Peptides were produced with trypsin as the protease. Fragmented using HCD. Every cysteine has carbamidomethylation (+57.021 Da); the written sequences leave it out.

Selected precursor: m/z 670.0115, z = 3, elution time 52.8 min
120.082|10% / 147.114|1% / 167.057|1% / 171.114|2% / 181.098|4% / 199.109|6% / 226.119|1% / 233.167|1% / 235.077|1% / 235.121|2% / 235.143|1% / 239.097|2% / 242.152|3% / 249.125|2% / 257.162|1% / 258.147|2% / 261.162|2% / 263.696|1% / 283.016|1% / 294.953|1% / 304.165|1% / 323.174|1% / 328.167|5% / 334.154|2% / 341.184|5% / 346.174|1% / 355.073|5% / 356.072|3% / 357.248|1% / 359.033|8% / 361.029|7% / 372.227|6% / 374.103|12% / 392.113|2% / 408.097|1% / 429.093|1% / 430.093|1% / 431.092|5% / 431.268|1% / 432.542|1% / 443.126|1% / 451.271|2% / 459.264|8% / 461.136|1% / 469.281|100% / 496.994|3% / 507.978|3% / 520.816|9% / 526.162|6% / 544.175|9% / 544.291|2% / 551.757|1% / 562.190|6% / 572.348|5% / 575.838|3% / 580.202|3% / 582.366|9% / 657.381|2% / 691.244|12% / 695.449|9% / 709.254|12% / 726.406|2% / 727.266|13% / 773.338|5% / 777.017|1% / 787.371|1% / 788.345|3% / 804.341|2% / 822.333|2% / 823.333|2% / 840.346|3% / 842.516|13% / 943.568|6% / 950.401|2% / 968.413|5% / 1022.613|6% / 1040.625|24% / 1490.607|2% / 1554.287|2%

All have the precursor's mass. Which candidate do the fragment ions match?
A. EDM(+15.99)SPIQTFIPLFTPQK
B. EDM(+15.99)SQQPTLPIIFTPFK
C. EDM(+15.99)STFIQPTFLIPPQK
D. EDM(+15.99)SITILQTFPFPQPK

EDM(+15.99)STFIQPTFLIPPQK, labeled C.

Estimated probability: 99%
Peaks accounted for: Imm-F = 120.082 | y1 = 147.114 | int(PT-CO) = 171.114 | int(PT-H2O) = 181.098 | int(PT) = 199.109 | int(QP) = 226.119 | int(FI-CO) = 233.167 | int(M(+15.99)S) = 235.077 | y4++ = 235.143 | int(IQ) = 242.152 | int(TF) = 249.125 | y2-H2O = 257.162 | y2-NH3 = 258.147 | int(FI) = 261.162 | int(PPQ) = 323.174 | y3 = 372.227 | b3-H2O = 374.103 | b3 = 392.113 | y4-H2O = 451.271 | int(PTFL) = 459.264 | b4-H2O = 461.136 | y4 = 469.281 | y9++ = 520.816 | b5-H2O = 562.190 | int(PTFLI) = 572.348 | y10-H2O++ = 575.838 | b5 = 580.202 | y5 = 582.366 | y6 = 695.449 | b6-H2O = 709.254 | b6 = 727.266 | b7-H2O = 822.333 | b7 = 840.346 | y7 = 842.516 | y8 = 943.568 | b8-H2O = 950.401 | b8 = 968.413 | y9-H2O = 1022.613 | y9 = 1040.625